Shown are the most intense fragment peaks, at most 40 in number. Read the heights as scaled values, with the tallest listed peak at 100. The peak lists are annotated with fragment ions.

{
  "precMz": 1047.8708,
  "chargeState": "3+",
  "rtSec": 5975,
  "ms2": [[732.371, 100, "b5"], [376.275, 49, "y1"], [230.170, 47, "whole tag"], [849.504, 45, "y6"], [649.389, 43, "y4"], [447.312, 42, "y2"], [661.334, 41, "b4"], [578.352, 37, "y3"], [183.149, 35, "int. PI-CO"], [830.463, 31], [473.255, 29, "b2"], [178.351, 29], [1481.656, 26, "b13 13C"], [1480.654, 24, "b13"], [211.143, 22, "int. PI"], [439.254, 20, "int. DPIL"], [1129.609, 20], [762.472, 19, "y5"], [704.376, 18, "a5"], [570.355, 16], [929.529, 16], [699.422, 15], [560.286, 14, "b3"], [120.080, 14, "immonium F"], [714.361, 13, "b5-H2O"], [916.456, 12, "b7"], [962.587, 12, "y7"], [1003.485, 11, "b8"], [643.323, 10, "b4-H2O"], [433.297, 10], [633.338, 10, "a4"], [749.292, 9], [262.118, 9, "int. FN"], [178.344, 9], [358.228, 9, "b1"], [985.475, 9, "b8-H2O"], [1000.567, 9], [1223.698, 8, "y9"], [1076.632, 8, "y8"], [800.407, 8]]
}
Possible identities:
1. [TMT6plex]-QDSTAPSSTSSSDPILDFNISLAMAK[TMT6plex] (prob. 99%)
Cleavages seen: 17 of 25 | Protein match: Na(+)/H(+) exchange regulatory cofactor NHE-RF1 (NHERF1, O14745) | Order not shown by the fragments: P6-S7, T9-D13, P14-D17

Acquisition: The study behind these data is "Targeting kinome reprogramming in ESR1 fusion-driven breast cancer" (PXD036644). Species in the dataset: Homo sapiens and Mus musculus. Sample conditions: material: patient-derived xenograft tumor; clinical group: ER-positive breast cancer; fraction: 04. Enzyme: trypsin. Precursors were fragmented using HCD; instrument: LTQ Orbitrap.